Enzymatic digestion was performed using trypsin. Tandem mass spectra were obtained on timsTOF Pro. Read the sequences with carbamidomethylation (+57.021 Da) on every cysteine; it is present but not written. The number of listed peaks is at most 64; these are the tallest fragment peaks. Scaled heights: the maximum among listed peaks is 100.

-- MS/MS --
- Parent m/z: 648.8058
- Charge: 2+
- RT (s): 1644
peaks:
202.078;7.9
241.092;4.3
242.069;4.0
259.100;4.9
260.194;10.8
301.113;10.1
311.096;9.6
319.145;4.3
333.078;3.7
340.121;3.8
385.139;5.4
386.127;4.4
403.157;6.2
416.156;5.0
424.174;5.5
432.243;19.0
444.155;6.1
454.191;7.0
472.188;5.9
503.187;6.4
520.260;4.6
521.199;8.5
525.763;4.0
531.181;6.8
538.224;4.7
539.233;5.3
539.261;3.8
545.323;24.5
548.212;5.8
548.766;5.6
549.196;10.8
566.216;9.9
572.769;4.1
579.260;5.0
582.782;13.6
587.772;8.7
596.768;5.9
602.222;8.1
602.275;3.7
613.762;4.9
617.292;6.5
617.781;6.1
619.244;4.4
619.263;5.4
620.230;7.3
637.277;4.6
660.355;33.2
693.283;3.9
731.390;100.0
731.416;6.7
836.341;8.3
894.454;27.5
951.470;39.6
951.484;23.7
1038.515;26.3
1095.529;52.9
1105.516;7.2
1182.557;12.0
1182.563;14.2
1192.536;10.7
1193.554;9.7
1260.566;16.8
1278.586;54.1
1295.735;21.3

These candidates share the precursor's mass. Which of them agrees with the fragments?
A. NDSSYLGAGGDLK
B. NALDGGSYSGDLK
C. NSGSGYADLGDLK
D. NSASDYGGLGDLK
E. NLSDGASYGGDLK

C (NSGSGYADLGDLK).

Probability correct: 99%
Fragment annotation:
b2 202.078
b3-H2O 241.092
b3 259.100
y2 260.194
b5-H2O 385.139
b5-NH3 386.127
b5 403.157
y4 432.243
a6 538.224
y11-H2O++ 539.261
y5 545.323
b6-H2O 548.212
b6-NH3 549.196
b6 566.216
y12-H2O++ 582.782
b7-H2O 619.244
b7-NH3 620.230
y6 660.355
y7 731.390
y8 894.454
y9 951.484
y10 1038.515
y11 1095.529
y12 1182.563